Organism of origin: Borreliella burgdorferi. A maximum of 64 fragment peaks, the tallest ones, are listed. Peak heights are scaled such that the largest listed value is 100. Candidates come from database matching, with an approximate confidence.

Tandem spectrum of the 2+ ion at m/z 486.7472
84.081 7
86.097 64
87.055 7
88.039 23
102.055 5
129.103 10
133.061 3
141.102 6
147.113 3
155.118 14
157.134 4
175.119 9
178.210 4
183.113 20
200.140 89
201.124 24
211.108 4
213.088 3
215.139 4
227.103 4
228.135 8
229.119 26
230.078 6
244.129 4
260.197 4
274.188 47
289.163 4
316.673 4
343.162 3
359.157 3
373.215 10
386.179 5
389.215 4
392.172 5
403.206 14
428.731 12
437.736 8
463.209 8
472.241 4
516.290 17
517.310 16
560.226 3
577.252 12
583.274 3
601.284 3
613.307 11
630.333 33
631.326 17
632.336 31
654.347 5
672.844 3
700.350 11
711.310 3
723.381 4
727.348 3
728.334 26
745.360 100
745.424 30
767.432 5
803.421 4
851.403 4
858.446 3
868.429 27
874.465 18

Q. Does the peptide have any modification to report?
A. Yes, as follows: deamidation on N3.

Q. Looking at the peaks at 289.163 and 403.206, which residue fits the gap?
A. Difference 114.043, in line with asparagine (N) (residue mass 114.043).

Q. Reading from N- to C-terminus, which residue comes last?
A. Asparagine, N.

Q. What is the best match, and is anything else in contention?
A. NLN[Deamidated]NINRN
Confidence: very likely, 95%

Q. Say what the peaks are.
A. y1 = 133.061; y2 = 289.163; y3 = 403.206; y4 = 516.290; y5 = 630.333; y6 = 745.360; y7 = 858.446; b2 = 228.135; b3 = 343.162; y3-NH3 = 386.179; y5-NH3 = 613.307; y6-NH3 = 728.334; b2-NH3 = 211.108; a1 = 87.055; a2 = 200.140; int. LN[Deamidated]-CO = 201.124; int. LN[Deamidated] = 229.119; int. N[Deamidated]N = 230.078; immonium L/I = 86.097; y5+i = 631.326

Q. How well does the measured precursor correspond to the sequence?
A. Theory gives m/z 486.7465; the error is then +1.4 ppm.